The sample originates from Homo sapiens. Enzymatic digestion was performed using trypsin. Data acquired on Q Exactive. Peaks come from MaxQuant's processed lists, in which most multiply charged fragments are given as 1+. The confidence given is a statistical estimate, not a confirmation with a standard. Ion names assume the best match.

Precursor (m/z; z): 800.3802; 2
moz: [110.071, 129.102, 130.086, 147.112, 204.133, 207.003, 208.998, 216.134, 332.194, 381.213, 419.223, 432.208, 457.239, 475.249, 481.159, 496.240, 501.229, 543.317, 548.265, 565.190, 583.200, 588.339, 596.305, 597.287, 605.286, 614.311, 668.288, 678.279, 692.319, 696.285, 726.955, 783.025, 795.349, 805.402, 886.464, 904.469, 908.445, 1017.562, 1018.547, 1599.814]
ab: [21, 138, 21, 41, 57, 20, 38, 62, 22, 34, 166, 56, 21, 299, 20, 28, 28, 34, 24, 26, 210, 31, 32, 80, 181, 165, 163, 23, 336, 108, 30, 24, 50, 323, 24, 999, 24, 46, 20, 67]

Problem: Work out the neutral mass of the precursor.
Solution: 1598.746 Da, found by subtracting 1.00728 from the m/z and multiplying the difference by 2.

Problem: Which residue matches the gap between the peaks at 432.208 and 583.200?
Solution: A gap of 150.992 fits cysteine (C) with trioxidation, residue mass 150.994.

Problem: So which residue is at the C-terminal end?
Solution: K, that is, lysine.

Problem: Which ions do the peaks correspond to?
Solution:
147.112 y1
204.133 y2
332.194 y4
419.223 y5
548.265 y6
605.286 y7
692.319 y8
805.402 y9
904.469 y10
1017.562 y11
216.134 b2
432.208 b4
583.200 b5
696.285 b6
795.349 b7
129.102 y1-18
130.086 y1-17
886.464 y10-18
565.190 b5-18
678.279 b6-18
668.288 a6
481.159 int(DTC(triox)I)

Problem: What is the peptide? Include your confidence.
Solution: SKDTC(triox)IVISGESGAGK
Confidence in the match: 0.90
Could also be: none close

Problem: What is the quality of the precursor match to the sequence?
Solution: Theory gives m/z 800.3802; the error is then +0.1 ppm.